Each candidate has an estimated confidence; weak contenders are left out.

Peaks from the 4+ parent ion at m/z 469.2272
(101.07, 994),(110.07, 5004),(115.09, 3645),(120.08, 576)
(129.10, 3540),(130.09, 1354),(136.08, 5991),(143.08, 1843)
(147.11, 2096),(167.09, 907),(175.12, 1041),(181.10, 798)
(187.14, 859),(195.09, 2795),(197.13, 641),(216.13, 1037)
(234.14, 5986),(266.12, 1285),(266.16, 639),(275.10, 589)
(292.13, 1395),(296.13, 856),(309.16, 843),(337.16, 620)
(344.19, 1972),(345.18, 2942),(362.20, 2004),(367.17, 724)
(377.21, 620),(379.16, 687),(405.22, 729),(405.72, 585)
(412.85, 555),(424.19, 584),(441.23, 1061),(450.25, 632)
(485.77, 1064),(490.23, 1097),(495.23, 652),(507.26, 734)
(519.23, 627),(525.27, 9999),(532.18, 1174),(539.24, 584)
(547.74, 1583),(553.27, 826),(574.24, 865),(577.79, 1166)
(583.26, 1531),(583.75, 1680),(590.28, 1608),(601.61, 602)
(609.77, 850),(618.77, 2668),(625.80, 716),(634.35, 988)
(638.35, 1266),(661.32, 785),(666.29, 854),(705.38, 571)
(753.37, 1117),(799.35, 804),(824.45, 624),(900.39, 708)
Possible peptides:
  AAGHTGPLHKC[Trioxidation]DIYQSK [very likely]
Theoretical neutral mass: 1872.8788 Da | Error: +0.5 ppm | Share of listed intensity explained: 72% | Cleavages seen: 11 of 16 | Protein match: Angiotensin-converting enzyme (Ace, P09470) | Neutral mass: 1872.880 Da | Residues the ladder does not order: G3-H4, T5-G6, P7-K10
Fragment assignments:
525.27	y(4)
136.08	imm. Y
234.14	y(2)
110.07	imm. H
115.09	a(2)
129.10	y(1)-H2O
345.18	y(3)-NH3
195.09	internal GH
618.77	b(12)²⁺
147.11	y(1)
362.20	y(3)
344.19	y(3)-H2O
143.08	b(2)
292.13	internal YQ
130.09	y(1)-NH3
266.12	internal AGH
638.35	y(5)
532.18	internal HKC[Trioxidation]D
753.37	y(6)
485.77	b(10)²⁺
216.13	y(2)-H2O
101.07	imm. Q
167.09	internal GH-CO
296.13	internal GHT
609.77	b(12)-H2O²⁺
309.16	a(4)
507.26	y(4)-H2O
367.17	internal AGHT
379.16	internal YQS
495.23	b(6)
337.16	b(4)
601.61	y(16)³⁺
412.85	b(12)³⁺

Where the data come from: organism=Mus musculus. The sample: genotype: wild type; material: kidney; extract: integral membrane fraction (carbonate-extracted); time: adult. The digesting enzyme was trypsin.